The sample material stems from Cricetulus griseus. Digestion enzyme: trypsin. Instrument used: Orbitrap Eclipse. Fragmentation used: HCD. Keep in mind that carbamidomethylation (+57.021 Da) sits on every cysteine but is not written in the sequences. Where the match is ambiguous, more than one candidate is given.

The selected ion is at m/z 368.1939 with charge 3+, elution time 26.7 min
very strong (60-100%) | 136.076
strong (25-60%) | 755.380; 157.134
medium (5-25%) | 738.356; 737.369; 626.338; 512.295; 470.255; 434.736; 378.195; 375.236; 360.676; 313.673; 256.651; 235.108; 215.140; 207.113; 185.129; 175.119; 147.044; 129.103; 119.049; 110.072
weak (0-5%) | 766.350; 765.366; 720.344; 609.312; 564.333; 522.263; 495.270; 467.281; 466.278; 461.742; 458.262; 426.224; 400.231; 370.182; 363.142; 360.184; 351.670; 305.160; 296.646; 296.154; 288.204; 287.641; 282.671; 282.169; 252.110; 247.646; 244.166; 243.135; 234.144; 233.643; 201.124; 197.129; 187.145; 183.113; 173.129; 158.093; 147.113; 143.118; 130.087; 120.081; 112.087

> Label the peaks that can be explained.
immonium Y 136.076, y6 755.380, int AI-CO 157.134, y5 626.338, a2 207.113, y3 375.236, y1 175.119, y4 512.295, y7 2+ 434.736, immonium H 110.072, y6 2+ 378.195, y5 2+ 313.673, int AI 185.129, int IE-CO 215.140, y6-NH3 738.356, y8 2+ 470.255, y4 2+ 256.651, b2 235.108, y6-H2O 737.369, y2 288.204, int IE 243.135, y5-NH3 609.312, y5-NH3 2+ 305.160, y7-NH3 2+ 426.224, y8-NH3 2+ 461.742, int SL-CO 173.129, int SL 201.124, int NH 252.110, int SL-H2O 183.113, y1-NH3 158.093, y4-NH3 495.270, y4-H2O 2+ 247.646, immonium R-NH3 112.087

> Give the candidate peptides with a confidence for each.
YAIENHSLR
Confidence: high, 99%
Also possible: n/a

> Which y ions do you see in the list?
y1, y2, y3, y4, y5, y6, y7 and y8.

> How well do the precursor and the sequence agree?
m/z (calc) = 368.1928; error = +2.9 ppm.